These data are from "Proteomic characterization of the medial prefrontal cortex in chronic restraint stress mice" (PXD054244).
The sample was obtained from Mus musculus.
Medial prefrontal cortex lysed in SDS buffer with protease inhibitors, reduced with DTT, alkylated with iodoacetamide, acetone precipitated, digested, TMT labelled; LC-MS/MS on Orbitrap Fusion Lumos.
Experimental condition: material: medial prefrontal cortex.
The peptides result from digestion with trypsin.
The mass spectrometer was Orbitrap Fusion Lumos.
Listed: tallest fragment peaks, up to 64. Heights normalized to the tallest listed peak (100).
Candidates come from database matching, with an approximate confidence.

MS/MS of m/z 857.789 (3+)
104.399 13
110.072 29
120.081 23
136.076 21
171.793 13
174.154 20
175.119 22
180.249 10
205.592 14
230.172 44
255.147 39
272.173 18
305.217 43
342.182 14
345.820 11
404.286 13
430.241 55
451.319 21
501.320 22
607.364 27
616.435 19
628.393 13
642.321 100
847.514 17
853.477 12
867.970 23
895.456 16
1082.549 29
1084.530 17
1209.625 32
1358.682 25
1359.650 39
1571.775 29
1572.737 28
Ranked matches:
1. [TMTpro]-YK[TMTpro]TPDFESTGLYSAMPR: 90%
Calculated monoisotopic mass: 2570.3336 Da
Share of listed intensity explained: 31%
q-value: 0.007
Protein's organism: Mus musculus
Precursor neutral mass: 2570.345 Da
Peak annotations: 305.22 -> cleaved tag, 255.15 -> y2-NH3, 1082.55 -> y10, 607.36 -> b5++, 120.08 -> imm(F), 867.97 -> b10++, 501.32 -> b3++, 175.12 -> y1, 136.08 -> imm(Y), 272.17 -> y2